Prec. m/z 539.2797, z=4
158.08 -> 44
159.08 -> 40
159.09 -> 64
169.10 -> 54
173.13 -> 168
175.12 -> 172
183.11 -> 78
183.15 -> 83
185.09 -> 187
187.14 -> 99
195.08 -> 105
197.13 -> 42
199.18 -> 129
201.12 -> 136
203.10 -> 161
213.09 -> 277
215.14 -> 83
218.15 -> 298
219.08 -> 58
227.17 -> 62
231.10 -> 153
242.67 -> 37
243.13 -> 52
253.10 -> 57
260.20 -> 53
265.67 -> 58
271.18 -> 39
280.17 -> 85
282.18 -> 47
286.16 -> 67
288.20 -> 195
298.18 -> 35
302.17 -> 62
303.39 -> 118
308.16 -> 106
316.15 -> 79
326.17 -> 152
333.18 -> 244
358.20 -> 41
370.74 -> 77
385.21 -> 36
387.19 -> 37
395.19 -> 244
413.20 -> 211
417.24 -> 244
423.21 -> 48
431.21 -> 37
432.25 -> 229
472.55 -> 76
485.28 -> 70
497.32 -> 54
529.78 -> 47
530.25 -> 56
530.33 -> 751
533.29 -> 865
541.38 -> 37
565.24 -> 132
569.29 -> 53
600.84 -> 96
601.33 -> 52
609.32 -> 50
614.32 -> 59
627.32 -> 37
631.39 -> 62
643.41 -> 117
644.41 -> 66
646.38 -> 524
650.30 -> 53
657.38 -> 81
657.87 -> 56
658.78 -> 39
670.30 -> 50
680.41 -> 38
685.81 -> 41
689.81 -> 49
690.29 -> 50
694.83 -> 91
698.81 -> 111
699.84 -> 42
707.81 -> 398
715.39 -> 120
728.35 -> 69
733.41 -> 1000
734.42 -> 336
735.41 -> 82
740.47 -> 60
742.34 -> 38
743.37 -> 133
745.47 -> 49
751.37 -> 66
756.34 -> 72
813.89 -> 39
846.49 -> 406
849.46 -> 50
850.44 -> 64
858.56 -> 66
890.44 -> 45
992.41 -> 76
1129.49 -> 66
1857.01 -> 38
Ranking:
* VWHDKDKDTSSDPLLELR [near certain, 99%]
Molecular formula: C94H148N26O32; Precursor error: +6.7 ppm; Intensity explained: 25%; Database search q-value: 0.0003; Source protein: WD repeat-containing protein 74 (WDR74, Q6RFH5); Protein positions: 111-128; Residues whose order the peaks leave open: V1-W2, D4-S11
Fragment ions: 159.09 (imm(W)); 175.12 (y1); 203.10 (b3-H2O++); 265.67 (y4++); 271.18 (y2-NH3); 286.16 (b2); 288.20 (y2); 326.17 (int. DPL); 370.74 (y6++); 413.20 (int. SDPL); 417.24 (y3); 423.21 (b3); 530.33 (y4); 614.32 (y11-H2O++); 643.41 (y5); 650.30 (b11++); 698.81 (b12-H2O++); 707.81 (b12++); 740.47 (y6); 756.34 (b13++)

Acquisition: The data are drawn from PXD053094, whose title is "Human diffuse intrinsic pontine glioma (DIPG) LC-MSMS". Species sampled: Homo sapiens. Recorded for this sample: material: anti-Flag immunoprecipitate from whole-cell lysate; extract: Flag affinity pull-down, SDS-PAGE gel bands. Protein cleavage by trypsin. How were the spectra acquired? On Q Exactive HF, using HCD.